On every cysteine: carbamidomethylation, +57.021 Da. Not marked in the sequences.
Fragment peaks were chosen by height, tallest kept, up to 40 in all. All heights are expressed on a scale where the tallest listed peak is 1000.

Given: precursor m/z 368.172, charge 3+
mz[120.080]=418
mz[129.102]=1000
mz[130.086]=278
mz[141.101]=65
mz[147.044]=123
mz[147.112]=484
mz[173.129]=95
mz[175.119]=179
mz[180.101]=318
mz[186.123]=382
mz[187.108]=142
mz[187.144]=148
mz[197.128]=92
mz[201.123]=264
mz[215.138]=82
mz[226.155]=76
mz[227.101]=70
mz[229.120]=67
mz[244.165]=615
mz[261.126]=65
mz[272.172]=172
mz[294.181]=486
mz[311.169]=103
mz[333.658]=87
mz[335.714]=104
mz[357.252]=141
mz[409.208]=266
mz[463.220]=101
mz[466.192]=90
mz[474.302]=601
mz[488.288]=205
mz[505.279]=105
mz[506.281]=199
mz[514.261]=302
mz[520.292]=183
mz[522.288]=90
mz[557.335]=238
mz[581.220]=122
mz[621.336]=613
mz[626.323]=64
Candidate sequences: {"SSQYDLDFK": "99%"}
Chemical formula: C49H71N11O18; Bonds covered: 5 of 8; From protein: Enolase (A0A8C2LLG3); Precursor neutral mass: 1101.494 Da; Order not shown by the fragments: S1-Y4
Interpreted peaks:
120.080: F immonium
129.102: y1-H2O
130.086: y1-NH3
147.112: y1
294.181: y2
409.208: y3
466.192: b4
522.288: y4
581.220: b5

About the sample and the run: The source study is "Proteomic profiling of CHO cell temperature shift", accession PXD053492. The sample material stems from Cricetulus griseus. Enzyme used for proteolysis: trypsin. The fragmentation method was HCD, and the measurements were made on Orbitrap Eclipse.